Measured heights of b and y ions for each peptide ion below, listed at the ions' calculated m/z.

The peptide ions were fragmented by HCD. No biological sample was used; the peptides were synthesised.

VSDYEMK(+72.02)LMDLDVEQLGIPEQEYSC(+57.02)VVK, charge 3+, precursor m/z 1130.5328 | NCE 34
147.113	408	y1
173.128	200	y3²⁺
187.108	279	b2
246.181	305	y2
302.135	368	b3
345.250	184	y3
465.198	93	b4
594.241	457	b5
725.281	343	b6
925.397	931	b7
1038.481	999	b8
1169.522	289	b9
1284.549	338	b10
1397.633	192	b11
1399.643	82	b23²⁺
1408.678	253	y12
1512.660	351	b12
1877.931	88	y16

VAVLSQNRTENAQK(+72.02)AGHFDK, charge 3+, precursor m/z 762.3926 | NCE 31
147.113	397	y1
171.113	975	b2
262.140	82	y2
270.181	574	b3
383.265	66	b4
409.208	74	y3
437.725	69	y7²⁺
485.277	32	b9²⁺
537.272	55	y9²⁺
546.267	199	y4
549.799	108	b10²⁺
603.289	170	y5
674.326	113	y6
709.339	93	y12²⁺
844.411	218	y14²⁺
868.500	54	b8
874.442	111	y7
908.440	201	y15²⁺
951.956	447	y16²⁺
1002.500	95	y8
1008.498	999	y17²⁺
1058.032	267	y18²⁺
1070.032	17	b19²⁺
1093.551	145	y19²⁺
1187.580	23	y10
1212.633	47	b11
1316.623	15	y11
1411.729	17	b13

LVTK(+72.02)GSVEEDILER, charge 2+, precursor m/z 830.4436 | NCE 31
175.119	208	y1
213.160	365	b2
304.162	87	y2
314.207	90	b3
417.246	96	y3
508.269	21	b9²⁺
514.324	33	b4
530.330	153	y4
571.345	14	b5
645.357	72	y5
673.844	62	y11²⁺
724.367	37	y12²⁺
757.445	2	b7
774.399	122	y6
886.488	7	b8
903.442	319	y7
1002.510	158	y8
1015.531	10	b9
1089.542	250	y9
1130.558	2	b10
1146.564	999	y10
1243.642	4	b11
1346.680	133	y11
1447.728	173	y12
1546.796	2	y13

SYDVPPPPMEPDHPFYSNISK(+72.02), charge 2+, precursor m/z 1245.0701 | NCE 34
251.103	294	b2
366.130	999	b3
465.198	98	b4
562.251	80	b5
867.396	104	y14²⁺
915.922	466	y15²⁺
964.448	270	y16²⁺
1012.975	307	y17²⁺
1733.784	113	y14
1830.837	191	y15

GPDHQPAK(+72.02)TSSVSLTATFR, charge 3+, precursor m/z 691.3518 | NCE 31
175.119	939	y1
204.087	76	b4²⁺
322.187	409	y2
407.167	19	b4
423.235	141	y3
491.272	226	y9²⁺
494.272	186	y4
595.320	425	y5
685.370	12	y12²⁺
708.404	461	y6
769.415	10	y14²⁺
795.436	999	y7
894.504	496	y8
981.536	220	y9
1068.568	224	y10
1169.616	103	y11

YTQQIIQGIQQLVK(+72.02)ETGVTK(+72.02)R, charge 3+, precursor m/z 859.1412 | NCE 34
175.119	377	y1
375.235	103	y2
393.177	77	b3
476.283	292	y3
521.235	269	b4
531.793	51	y8²⁺
575.351	97	y4
632.373	543	y5
634.320	230	b5
733.420	672	y6
747.404	125	b6
862.463	616	y7
875.462	109	b7
932.484	140	b8
1045.568	165	b9
1062.579	999	y8
1161.647	524	y9
1274.731	211	y10
1402.790	127	y11
1513.837	63	b13
1530.849	69	y12

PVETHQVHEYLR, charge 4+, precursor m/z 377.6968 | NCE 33
175.119	999	y1
197.128	243	b2
282.642	46	b5²⁺
288.203	383	y2
326.171	80	b3
346.672	198	b6²⁺
359.188	401	y5²⁺
361.189	111	y8³⁺
394.872	78	y9³⁺
408.722	62	y6²⁺
451.266	759	y3
464.735	88	b8²⁺
541.281	121	y8²⁺
564.278	111	b5
580.309	946	y4
591.804	79	y9²⁺
692.336	91	b6
717.368	657	y5
816.436	330	y6
944.495	387	y7

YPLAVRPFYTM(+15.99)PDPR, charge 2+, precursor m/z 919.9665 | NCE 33
175.119	83	y1
261.123	8	b2
272.172	999	y2
374.207	5	b3
445.245	9	b4
544.313	5	b5
700.414	21	b6
1107.599	3	b9
1139.519	6	y9
1208.646	3	b10
1355.682	3	b11
1567.761	91	b13

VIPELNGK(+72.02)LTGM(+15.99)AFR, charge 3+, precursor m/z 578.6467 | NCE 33
175.119	217	y1
213.160	328	b2
270.634	41	y4²⁺
299.144	21	y5²⁺
322.187	106	y2
349.668	130	y6²⁺
393.224	191	y3
406.210	36	y7²⁺
439.255	14	b4
506.268	33	y8²⁺
540.260	158	y4
552.339	25	b5
597.281	705	y5
698.329	999	y6
761.390	226	y13²⁺
811.413	621	y7
923.520	49	b8
1011.529	46	y8
1068.551	169	y9
1182.594	172	y10
1295.678	133	y11
1424.720	40	y12